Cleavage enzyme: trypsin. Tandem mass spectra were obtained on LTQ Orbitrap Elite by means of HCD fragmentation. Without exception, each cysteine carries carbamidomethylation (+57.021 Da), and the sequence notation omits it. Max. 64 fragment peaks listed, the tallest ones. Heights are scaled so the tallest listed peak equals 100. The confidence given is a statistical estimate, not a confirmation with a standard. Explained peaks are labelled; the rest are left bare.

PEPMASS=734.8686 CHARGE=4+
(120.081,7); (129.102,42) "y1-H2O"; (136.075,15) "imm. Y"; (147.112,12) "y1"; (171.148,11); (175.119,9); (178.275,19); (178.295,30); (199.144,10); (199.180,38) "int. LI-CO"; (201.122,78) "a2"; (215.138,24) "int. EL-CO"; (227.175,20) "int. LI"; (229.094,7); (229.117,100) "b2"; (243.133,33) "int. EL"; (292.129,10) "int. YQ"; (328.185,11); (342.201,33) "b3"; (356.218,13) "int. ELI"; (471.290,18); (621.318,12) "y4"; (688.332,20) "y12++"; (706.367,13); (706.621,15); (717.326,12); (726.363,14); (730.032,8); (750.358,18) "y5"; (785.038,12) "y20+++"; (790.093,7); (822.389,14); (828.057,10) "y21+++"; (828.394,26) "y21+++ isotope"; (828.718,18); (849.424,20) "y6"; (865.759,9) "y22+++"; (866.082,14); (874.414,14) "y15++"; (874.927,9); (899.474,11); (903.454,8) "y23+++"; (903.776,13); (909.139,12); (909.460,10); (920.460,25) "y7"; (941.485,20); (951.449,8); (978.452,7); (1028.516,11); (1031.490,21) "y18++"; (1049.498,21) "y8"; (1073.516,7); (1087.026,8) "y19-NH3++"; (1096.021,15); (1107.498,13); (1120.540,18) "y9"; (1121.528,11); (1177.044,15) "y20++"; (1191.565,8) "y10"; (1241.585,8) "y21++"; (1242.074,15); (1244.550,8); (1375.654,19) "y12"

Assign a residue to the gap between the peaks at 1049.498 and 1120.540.
Peak-to-peak difference 71.042; matches alanine (A), residue mass 71.037.

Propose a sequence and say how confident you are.
VELIEYQSNIKEDPSAAEAVECWKK
How sure: strong
Not ruled out: none

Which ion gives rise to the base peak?
The peak at m/z 229.117 is assigned to b2, which represents the first 2 residues (VE), charge 1+.

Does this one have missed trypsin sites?
The peptide has 2, after K11 and K24.